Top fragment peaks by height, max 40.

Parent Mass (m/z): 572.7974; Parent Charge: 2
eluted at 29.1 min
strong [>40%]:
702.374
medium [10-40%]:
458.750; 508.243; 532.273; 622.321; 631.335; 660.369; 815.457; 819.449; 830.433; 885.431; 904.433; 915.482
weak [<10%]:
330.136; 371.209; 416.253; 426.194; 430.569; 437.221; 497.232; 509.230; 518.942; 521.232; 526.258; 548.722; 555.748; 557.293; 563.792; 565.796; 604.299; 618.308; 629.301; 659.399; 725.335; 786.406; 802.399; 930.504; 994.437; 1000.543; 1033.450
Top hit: SGGQLAVDELR
Confidence: 0.99
Formula: C47H81N15O18
Theoretical neutral mass: 1143.5884 Da
Precursor mass error: -7.1 ppm
Bonds covered: 5 of 10
Source protein: Ciliary rootlet coiled-coil protein 2 (Crocc2, F6XLV1)
Neutral mass: 1143.580 Da
Peak annotations:
b4: 330.136
b5-NH3: 426.194
b6-NH3: 497.232
y4: 532.273
p-H2O^2: 563.792
y5: 631.335
y6: 702.374
y7: 815.457
y9: 1000.543

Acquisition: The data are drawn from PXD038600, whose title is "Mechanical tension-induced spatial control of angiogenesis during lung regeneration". The sample comes from Mus musculus. Sample conditions: strain: C57BL/6; material: lung; extract: extracellular matrix. The enzyme used for digestion was trypsin. The mass spectrometer used for acquisition was Q Exactive HF.